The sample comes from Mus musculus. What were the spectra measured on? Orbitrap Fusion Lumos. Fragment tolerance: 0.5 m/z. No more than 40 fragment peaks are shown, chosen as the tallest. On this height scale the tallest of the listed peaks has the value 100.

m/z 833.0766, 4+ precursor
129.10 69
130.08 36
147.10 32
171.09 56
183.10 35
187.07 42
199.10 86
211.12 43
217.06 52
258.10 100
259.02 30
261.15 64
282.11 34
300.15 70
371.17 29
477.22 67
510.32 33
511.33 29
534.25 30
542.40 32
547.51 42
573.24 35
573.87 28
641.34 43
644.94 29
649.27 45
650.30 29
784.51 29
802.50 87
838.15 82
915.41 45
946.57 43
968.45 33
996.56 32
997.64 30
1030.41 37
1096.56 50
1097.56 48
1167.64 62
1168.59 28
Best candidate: no confident match
Observed mass: 3328.277 Da